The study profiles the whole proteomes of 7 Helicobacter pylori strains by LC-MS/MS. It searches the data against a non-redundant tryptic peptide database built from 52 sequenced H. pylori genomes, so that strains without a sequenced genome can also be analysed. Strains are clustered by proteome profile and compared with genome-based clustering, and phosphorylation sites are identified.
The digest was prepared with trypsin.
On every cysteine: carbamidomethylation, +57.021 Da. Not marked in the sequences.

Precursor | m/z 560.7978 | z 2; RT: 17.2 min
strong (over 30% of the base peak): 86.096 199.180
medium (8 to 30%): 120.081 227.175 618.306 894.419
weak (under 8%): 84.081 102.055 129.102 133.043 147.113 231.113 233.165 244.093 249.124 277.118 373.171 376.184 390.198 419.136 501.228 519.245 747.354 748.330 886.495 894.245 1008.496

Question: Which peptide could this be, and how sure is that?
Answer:
1) IIFEVENEK, confident

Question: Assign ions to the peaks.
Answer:
m/z 86.096: Imm-L/I
m/z 199.180: a2
m/z 894.419: y7
m/z 120.081: Imm-F
m/z 227.175: b2
m/z 618.306: y5
m/z 277.118: int. FE
m/z 390.198: y3
m/z 747.354: y6
m/z 519.245: y4
m/z 249.124: int. FE-CO
m/z 129.102: y1-H2O
m/z 147.113: y1
m/z 501.228: y4-H2O
m/z 84.081: Imm-K-NH3
m/z 373.171: y3-NH3
m/z 244.093: int. EN
m/z 102.055: Imm-E
m/z 376.184: int. FEV

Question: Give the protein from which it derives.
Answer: Cupin domain-containing protein (0902, Q2UVZ7, Helicobacter pylori), residues 57 to 65 (other genes whose proteins hold it: 12).

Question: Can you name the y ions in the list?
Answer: y1, y3, y4, y5, y6 and y7.